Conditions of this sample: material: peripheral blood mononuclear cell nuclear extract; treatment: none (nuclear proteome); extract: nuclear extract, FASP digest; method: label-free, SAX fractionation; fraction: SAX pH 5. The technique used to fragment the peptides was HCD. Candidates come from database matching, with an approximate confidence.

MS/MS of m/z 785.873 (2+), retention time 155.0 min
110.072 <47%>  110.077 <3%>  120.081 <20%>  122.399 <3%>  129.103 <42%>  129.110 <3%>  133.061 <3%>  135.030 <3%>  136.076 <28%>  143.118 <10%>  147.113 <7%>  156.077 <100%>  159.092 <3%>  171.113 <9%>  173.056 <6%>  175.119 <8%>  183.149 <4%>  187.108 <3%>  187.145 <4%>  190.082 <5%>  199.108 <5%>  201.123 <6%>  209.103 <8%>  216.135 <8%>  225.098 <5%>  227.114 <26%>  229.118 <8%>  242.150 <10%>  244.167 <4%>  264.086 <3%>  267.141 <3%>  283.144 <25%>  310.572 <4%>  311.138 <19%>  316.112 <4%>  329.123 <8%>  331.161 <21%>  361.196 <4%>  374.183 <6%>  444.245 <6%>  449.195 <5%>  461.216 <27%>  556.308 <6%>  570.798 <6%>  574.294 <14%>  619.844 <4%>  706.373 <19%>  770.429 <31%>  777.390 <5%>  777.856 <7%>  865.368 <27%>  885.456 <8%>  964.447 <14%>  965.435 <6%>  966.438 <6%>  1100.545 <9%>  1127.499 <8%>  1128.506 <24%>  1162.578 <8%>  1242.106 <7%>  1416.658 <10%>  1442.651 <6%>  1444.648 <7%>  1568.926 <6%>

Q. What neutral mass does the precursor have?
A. First m/z − 1.00728, then × 2: 1569.731 Da.

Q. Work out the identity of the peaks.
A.
156.077	y1 +H
227.114	y2 +A
374.183	y3 +F
461.216	y4 +S
574.294	y5 +I
865.368	y7 +C(+57.02)M
964.447	y8 +V
1127.499	y9 +Y
1442.651	y12 +SDI
216.135	b2 +KS
331.161	b3 +D
444.245	b4 +I
706.373	b6 +YV
209.103	y2-H2O
199.108	b2-NH3
201.123	internal-IS
229.118	internal-DI
110.072	Imm-H
120.081	Imm-F
136.076	Imm-Y

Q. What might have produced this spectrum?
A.
* KSDIYVC(+57.02)MISFAH (very high)

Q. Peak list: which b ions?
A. b2, b3, b4 and b6.